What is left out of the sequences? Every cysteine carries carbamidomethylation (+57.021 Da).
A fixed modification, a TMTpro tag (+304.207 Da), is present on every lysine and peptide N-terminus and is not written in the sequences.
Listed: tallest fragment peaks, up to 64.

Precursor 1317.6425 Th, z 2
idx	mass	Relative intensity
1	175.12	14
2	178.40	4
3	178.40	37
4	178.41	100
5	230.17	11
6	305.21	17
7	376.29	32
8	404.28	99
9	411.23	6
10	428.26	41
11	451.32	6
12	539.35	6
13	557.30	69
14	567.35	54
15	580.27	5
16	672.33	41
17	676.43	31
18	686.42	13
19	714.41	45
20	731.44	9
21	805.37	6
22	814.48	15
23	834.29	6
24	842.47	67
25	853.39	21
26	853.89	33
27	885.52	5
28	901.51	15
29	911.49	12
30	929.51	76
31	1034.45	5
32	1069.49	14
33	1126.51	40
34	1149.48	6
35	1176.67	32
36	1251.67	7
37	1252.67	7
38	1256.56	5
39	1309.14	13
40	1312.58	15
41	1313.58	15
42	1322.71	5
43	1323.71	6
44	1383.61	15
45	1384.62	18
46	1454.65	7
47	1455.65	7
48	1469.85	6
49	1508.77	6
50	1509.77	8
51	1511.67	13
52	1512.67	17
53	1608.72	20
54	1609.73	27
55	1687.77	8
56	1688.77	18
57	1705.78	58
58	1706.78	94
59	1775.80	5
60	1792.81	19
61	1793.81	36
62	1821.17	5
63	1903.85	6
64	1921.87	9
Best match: VYFQSPPGAAGEGPGGADDEGPVR
Confidence in the match: 99%
Chemical formula: C109[13C]7H173N29[15N]2O39
Calculated mass: 2633.2682 Da
Precursor error: +0.8 ppm
Share of listed intensity explained: 79%
Bond coverage: 16 of 23
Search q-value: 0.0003
Species: Homo sapiens
Order taken from the database: G11-E12, P14-D18, G21-V23
Annotated peaks: {"y1": 175.12, "y4": 428.26, "y5": 557.30, "y6": 672.33, "y11": 1069.49, "y12": 1126.51, "y14": 1312.58, "y15": 1383.61, "y16": 1454.65, "y17": 1511.67, "y18": 1608.72, "y19": 1705.78, "y19++": 853.39, "y20": 1792.81, "b1": 404.28, "b2": 567.35, "b3": 714.41, "b4": 842.47, "b5": 929.51, "b9": 1251.67, "b10": 1322.71, "b12": 1508.77, "y4-NH3": 411.23, "y19-H2O": 1687.77, "y21-NH3": 1903.85, "b5-H2O": 911.49, "a1": 376.29, "a2": 539.35, "a3": 686.42, "a4": 814.48, "a5": 901.51, "prec-NH3++": 1309.14, "intact tag": 305.21, "y19++ isotope": 853.89, "b9 isotope": 1252.67, "y14 isotope": 1313.58, "b10 isotope": 1323.71, "y15 isotope": 1384.62, "y16 isotope": 1455.65, "b12 isotope": 1509.77, "y17 isotope": 1512.67, "y18 isotope": 1609.73, "y19 isotope": 1706.78, "y20 isotope": 1793.81}

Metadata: The sample was taken from Homo sapiens. Recorded for this sample: strain: HCT116; material: cell lysate; extract: soluble fraction after 48-58 °C heat gradient; multiplexed treatments: water control, O-acetyl-ADP-ribose, ADP-ribose, nicotinamide, NAD, AMP (1 mM each). Proteins were subjected to digestion with trypsin. Spectra from Orbitrap Fusion Lumos, fragmentation method HCD.